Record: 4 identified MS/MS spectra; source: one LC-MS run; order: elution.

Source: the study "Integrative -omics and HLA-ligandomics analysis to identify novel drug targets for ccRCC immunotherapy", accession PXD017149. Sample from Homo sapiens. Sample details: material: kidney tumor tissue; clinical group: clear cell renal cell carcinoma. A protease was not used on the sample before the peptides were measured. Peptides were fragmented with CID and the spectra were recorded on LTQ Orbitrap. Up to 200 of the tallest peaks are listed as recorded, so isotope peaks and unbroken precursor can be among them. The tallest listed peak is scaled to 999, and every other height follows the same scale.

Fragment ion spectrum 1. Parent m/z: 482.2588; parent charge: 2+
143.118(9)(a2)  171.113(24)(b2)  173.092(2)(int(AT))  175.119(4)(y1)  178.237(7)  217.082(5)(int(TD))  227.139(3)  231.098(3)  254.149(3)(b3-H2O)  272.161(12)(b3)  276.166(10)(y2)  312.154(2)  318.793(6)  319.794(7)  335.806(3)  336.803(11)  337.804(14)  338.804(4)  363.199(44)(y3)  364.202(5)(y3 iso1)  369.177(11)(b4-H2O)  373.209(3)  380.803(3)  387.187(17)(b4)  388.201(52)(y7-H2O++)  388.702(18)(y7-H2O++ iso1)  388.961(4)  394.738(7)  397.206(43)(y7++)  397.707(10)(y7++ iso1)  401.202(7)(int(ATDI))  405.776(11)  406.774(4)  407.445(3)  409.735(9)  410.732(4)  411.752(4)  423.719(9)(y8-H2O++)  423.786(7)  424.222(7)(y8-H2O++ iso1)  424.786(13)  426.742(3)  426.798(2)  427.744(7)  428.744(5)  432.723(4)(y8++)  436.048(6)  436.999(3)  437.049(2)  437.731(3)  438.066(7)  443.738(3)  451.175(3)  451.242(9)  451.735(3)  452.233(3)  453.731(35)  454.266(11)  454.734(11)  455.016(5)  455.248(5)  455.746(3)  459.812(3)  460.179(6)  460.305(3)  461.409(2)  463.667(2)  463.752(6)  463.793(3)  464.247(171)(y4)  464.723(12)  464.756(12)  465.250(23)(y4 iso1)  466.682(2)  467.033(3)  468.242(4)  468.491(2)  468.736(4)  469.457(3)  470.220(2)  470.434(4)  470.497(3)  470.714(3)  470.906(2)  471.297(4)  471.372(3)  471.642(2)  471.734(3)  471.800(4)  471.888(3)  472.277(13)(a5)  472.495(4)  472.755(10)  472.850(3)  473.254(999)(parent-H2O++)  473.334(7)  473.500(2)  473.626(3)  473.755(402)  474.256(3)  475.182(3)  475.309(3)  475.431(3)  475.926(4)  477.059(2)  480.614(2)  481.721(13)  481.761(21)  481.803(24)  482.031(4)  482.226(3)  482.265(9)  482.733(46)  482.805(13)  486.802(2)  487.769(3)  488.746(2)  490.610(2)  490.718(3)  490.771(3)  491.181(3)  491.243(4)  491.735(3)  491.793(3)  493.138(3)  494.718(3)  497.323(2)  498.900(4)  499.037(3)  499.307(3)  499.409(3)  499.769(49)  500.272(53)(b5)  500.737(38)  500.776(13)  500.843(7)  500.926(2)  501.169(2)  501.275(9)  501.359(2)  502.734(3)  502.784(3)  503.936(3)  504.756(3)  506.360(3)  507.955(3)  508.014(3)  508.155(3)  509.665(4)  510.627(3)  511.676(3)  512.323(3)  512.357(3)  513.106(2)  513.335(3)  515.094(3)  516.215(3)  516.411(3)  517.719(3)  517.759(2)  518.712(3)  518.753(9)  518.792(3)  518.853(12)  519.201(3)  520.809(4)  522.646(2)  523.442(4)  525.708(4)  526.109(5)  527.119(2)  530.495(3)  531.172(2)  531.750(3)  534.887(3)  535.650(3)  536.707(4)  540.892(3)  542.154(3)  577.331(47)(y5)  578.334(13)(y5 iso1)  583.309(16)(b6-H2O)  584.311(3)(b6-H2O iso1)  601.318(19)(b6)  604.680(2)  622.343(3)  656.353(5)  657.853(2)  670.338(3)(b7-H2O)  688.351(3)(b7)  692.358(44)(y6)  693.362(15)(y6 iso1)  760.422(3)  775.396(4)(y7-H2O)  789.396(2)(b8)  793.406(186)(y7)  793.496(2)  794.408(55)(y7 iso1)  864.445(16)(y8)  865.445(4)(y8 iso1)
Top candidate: VATDITSTR (near certain, 99%)
Molecular formula: C39H70N12O16; Intensity explained: 61%; Bond coverage: 8 of 8; Organism: Homo sapiens; Neutral mass: 962.503 Da

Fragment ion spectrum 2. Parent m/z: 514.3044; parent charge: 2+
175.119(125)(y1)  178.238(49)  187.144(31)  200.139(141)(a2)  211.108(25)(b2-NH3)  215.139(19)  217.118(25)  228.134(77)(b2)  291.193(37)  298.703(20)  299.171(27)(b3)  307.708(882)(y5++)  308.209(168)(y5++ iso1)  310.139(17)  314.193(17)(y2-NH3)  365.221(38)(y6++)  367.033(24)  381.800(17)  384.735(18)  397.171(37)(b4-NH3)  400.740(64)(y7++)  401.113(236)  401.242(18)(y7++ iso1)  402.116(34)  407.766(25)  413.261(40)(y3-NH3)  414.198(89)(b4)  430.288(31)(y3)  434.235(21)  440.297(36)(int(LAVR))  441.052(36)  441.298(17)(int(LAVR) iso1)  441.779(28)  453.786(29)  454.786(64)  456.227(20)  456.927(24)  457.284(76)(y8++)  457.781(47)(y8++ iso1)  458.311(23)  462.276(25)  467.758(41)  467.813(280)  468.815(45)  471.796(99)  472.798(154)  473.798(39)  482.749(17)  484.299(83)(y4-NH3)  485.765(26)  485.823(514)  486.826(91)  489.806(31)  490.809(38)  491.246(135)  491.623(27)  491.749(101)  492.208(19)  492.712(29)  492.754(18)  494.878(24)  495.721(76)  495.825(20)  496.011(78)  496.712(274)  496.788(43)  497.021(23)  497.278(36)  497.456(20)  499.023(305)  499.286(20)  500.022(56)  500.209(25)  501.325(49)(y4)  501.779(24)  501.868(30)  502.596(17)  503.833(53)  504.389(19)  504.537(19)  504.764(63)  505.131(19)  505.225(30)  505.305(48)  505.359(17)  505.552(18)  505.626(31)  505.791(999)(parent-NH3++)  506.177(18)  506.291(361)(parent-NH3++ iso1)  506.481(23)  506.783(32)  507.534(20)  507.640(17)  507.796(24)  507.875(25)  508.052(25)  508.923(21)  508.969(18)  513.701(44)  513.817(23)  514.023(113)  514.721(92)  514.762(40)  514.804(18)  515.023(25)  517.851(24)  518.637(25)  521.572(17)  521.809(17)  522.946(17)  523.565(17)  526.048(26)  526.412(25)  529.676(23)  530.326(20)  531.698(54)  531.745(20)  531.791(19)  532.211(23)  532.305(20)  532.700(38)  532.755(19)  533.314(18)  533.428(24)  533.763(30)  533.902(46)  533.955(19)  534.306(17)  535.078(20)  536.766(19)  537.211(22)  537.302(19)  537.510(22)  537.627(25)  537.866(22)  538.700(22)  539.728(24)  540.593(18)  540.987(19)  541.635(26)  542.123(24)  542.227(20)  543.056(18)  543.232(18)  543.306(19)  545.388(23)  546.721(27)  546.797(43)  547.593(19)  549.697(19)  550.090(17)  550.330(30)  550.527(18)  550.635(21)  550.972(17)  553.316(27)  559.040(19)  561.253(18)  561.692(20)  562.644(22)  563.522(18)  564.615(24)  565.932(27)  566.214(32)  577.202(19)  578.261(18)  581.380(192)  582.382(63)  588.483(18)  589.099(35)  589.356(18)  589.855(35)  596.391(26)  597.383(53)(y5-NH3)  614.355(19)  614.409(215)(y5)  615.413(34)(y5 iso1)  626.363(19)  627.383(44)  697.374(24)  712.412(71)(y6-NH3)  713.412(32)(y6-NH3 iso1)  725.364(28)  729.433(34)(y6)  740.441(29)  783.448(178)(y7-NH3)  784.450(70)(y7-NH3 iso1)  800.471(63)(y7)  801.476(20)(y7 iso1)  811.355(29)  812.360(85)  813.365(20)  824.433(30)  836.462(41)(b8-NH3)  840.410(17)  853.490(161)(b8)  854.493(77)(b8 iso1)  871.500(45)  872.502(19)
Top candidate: NIADLAVRR (near certain, 99%)
Molecular formula: C43H78N16O13; Intensity explained: 40%; Bond coverage: 7 of 8; Organism: Homo sapiens; Neutral mass: 1026.594 Da

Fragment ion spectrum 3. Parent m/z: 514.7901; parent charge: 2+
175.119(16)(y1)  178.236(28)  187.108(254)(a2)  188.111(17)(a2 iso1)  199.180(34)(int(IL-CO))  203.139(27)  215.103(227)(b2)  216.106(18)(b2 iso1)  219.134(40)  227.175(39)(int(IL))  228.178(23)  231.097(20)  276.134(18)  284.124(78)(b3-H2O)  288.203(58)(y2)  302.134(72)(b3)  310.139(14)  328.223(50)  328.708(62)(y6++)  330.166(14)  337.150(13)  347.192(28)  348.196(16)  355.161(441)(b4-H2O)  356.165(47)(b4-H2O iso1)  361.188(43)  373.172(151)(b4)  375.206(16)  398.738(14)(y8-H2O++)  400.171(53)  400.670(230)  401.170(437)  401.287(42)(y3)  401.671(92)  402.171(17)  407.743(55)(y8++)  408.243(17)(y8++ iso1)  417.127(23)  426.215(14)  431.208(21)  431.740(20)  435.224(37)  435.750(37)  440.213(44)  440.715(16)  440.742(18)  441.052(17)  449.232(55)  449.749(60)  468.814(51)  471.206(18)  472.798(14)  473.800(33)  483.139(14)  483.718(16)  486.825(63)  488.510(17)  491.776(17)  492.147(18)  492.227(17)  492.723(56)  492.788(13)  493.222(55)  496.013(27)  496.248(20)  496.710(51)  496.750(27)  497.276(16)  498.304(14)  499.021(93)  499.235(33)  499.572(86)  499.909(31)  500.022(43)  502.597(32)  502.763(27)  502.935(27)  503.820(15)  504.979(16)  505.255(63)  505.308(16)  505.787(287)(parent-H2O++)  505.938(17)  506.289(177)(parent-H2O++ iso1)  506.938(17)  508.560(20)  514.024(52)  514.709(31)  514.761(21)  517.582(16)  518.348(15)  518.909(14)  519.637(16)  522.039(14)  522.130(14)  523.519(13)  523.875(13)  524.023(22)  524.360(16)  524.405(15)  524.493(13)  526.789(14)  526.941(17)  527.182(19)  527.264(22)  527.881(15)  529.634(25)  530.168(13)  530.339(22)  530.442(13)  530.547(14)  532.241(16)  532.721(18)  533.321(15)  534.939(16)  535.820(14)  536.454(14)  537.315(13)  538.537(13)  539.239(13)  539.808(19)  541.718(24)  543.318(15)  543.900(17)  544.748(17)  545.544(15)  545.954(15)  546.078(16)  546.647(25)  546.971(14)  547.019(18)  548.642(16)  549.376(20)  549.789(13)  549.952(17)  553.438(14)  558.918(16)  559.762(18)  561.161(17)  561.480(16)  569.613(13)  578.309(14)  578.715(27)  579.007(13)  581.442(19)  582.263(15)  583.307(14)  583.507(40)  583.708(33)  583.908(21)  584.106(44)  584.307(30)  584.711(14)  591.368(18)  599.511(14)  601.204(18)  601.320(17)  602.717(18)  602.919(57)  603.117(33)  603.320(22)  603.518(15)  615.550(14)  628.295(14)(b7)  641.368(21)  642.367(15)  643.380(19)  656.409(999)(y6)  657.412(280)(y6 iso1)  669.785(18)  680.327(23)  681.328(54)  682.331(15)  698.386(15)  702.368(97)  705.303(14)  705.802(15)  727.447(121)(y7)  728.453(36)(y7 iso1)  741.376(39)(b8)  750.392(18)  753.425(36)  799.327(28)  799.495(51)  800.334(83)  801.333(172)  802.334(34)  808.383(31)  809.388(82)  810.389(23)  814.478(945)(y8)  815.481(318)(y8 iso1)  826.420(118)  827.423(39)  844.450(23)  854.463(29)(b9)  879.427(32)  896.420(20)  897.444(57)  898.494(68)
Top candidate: DVSAPSAILR (near certain, 99%)
Molecular formula: C44H77N13O15; Intensity explained: 48%; Bond coverage: 6 of 9; Organism: Homo sapiens; Neutral mass: 1027.566 Da

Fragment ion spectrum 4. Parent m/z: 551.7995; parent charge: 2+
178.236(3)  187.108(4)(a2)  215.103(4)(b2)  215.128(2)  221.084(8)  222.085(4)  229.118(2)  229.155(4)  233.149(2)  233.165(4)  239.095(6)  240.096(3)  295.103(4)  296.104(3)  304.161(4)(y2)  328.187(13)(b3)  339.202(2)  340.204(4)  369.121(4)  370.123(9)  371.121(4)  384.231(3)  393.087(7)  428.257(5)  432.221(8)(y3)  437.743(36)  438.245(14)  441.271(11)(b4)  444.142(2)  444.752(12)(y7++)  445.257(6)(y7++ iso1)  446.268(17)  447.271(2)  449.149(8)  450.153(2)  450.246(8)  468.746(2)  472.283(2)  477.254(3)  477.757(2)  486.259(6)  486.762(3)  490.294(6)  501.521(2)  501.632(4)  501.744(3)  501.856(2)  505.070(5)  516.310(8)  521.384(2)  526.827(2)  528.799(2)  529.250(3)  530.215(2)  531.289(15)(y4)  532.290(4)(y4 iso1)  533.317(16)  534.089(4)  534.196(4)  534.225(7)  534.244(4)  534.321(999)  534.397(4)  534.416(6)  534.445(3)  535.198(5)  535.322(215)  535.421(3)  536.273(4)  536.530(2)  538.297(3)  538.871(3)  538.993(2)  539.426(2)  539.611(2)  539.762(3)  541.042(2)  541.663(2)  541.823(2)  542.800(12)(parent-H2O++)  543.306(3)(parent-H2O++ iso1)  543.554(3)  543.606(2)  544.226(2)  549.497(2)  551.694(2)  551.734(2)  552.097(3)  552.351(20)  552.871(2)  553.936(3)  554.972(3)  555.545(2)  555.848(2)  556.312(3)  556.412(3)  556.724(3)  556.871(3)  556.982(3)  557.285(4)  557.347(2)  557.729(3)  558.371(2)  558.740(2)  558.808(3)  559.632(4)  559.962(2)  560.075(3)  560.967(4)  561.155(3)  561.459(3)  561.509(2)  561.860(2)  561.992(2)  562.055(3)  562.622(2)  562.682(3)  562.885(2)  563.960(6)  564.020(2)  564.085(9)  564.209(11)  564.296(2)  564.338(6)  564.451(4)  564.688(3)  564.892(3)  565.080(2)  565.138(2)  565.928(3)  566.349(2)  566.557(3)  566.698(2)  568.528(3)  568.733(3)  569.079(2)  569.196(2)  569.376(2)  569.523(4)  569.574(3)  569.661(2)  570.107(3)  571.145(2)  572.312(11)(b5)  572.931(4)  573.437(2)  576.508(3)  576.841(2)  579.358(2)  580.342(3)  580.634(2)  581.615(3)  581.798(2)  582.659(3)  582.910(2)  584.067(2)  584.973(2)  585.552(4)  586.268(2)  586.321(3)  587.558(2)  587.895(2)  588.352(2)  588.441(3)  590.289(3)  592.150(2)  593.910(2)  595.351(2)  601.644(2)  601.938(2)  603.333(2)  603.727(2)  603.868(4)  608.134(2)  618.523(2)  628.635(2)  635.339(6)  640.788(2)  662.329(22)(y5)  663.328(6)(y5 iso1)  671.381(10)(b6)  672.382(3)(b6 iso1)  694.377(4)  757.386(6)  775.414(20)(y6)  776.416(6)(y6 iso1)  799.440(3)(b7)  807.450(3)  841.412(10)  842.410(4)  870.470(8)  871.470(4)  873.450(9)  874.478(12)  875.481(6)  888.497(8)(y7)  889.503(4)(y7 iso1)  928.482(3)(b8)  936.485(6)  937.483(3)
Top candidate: DVILMVQER (very likely, 90%)
Molecular formula: C47H83N13O15S; Intensity explained: 9%; Bond coverage: 7 of 8; Organism: Homo sapiens; Neutral mass: 1101.584 Da